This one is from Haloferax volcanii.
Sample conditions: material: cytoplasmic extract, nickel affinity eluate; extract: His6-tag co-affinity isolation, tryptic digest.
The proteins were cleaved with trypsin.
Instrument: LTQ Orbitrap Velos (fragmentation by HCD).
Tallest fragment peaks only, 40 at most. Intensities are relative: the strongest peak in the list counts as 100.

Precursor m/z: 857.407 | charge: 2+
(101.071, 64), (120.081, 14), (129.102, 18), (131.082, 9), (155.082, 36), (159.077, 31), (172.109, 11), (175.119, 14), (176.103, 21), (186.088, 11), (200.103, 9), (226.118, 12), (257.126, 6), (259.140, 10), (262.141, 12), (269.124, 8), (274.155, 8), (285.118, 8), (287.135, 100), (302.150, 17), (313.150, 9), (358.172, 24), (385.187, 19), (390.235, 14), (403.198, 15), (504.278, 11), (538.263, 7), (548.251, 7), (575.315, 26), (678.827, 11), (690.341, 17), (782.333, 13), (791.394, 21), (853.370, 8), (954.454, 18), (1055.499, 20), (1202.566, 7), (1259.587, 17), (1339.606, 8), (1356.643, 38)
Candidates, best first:
1) TGQAPGFTYTDANKN[Deamidated]K (98%)
Molecular formula: C74H112N20O27
Matched intensity: 84%
Species: Equus caballus
Neutral mass: 1712.799 Da
Order taken from the database: T1-G2, N15-K16
Peak annotations: y2+ at 262.14; y3+ at 390.24; y4+ at 504.28; y5+ at 575.32; y6+ at 690.34; y7+ at 791.39; y8+ at 954.45; y9+ at 1055.50; y10+ at 1202.57; y11+ at 1259.59; y12+ at 1356.64; y12++ at 678.83; b2+ at 159.08; b3+ at 287.14; b4+ at 358.17; y1-H2O+ at 129.10; y12-NH3+ at 1339.61; b3-H2O+ at 269.12; a2+ at 131.08; a3+ at 259.14; int. PG at 155.08; int. QA-CO at 172.11; int. GQ at 186.09; int. QA at 200.10; int. APG at 226.12; int. GQA at 257.13; int. PGF at 302.15; int. PGFT at 403.20; immonium Q at 101.07; immonium F at 120.08